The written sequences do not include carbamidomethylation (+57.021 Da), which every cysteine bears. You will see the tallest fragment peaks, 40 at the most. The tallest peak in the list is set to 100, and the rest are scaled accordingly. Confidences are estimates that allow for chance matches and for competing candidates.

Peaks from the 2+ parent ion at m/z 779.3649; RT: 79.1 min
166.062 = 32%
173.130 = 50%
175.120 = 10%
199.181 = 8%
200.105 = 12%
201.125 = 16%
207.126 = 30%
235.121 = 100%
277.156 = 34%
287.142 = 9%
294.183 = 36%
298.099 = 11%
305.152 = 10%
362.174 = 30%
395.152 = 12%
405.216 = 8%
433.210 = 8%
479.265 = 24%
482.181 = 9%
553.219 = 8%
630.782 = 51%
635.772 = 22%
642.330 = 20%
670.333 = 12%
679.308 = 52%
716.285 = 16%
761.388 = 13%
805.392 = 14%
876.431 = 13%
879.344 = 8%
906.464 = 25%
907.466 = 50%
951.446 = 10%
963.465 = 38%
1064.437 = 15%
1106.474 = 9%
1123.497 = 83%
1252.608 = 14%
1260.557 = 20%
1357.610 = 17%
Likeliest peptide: SLPHCSAYYGQFK - firm
Molecular formula: C71H100N18O20S | Monoisotopic mass: 1556.7082 Da | Precursor error: +4.5 ppm | Neutral mass: 1556.715 Da | Residues the ladder does not order: S1-L2, G10-Q11, F12-K13
Peak assignments: {"294.18": "y2", "479.27": "y4", "642.33": "y5", "805.39": "y6", "876.43": "y7", "963.47": "y8", "1123.50": "y9", "1260.56": "y10", "630.78": "y10(2+)", "1357.61": "y11", "679.31": "y11(2+)", "201.13": "b2", "277.16": "y2-NH3", "405.22": "y3-NH3", "1106.47": "y9-NH3", "173.13": "a2", "207.13": "int. PH-CO", "235.12": "int. PH", "298.10": "int. HC", "395.15": "int. PHC", "553.22": "int. PHCSA", "716.29": "int. PHCSAY"}

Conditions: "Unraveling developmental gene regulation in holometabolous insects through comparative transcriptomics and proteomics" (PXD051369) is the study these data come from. The sample was obtained from Bombyx mori. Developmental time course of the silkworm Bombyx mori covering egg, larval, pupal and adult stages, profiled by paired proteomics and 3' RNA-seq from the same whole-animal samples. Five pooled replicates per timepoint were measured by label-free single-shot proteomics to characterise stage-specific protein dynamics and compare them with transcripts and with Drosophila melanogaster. Experimental condition: material: whole animal; time: egg, freshly laid (white); stage: egg. The peptides result from digestion with trypsin. Spectra were acquired by HCD fragmentation; the instrument was Orbitrap Exploris 480.